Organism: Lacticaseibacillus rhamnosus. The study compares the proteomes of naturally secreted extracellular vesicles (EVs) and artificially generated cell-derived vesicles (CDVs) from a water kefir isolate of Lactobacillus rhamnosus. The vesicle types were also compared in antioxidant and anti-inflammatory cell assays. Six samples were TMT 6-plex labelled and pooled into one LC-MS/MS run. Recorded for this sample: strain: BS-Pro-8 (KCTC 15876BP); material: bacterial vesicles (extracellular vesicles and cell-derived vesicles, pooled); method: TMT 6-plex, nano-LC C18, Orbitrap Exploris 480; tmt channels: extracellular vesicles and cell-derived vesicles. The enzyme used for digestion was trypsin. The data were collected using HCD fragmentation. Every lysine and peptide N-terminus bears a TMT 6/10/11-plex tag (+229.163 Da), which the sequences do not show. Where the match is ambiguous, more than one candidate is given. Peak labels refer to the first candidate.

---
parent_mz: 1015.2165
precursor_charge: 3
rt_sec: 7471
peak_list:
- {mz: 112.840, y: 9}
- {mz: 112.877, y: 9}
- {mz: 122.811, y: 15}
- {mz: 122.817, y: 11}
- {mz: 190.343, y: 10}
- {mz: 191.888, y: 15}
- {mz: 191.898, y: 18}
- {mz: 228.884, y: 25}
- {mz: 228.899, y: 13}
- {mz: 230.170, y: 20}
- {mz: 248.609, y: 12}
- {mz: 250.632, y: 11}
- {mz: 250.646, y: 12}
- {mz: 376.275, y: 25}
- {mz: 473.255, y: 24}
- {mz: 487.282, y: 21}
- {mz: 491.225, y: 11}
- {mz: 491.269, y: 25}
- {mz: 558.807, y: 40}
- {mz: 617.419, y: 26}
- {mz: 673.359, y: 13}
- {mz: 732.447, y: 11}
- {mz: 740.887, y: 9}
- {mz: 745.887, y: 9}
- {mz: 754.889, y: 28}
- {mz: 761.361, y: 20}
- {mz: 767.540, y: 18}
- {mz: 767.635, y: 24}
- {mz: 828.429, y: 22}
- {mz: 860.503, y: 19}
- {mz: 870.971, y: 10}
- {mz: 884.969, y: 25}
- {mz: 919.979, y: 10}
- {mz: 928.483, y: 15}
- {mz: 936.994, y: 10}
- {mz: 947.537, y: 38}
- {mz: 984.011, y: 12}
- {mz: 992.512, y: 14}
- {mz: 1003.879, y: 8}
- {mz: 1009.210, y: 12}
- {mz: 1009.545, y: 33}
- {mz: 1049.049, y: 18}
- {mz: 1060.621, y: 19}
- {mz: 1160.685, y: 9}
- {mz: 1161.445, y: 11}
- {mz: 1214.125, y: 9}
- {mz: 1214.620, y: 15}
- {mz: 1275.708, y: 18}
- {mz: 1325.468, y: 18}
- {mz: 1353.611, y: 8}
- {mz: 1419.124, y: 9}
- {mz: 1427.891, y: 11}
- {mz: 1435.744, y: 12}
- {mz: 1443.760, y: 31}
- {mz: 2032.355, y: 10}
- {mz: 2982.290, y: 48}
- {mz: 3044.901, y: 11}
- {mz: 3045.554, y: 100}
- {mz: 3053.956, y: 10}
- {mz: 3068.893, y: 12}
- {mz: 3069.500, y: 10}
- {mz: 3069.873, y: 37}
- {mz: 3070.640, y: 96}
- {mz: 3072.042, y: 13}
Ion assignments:
  376.275 y1
  617.419 y3
  732.447 y4
  860.503 y5
  947.537 y6
  1060.621 y7
  1275.708 y9
  473.255 b3
  558.807 b7^2+
  673.359 b9^2+
  754.889 b10^2+
  828.429 b11^2+
  884.969 b12^2+
  928.483 b13^2+
  992.512 b14^2+
  1049.049 b15^2+
  745.887 b10-18^2+
  1009.210 precursor-18^3+
  1009.545 precursor-17^3+
  230.170 whole tag
Suggested sequence: GADGNKDQTYFLSQLSQDQLK
Certainty: very high, 99%
Modifications: only the fixed ones
Formula: C125[13C]12H218N31[15N]3O43
Intensity explained: 35%
Bond coverage: 13 of 20
Protein: tRNA-specific 2-thiouridylase MnmA (mnmA, A0AAX0K3T2)
Position in protein: 149-169
Protein's organism: Lacticaseibacillus rhamnosus
Precursor neutral mass: 3042.628 Da
Order taken from the database: G1-D3, G4-D7, Q8-T9, Q19-L20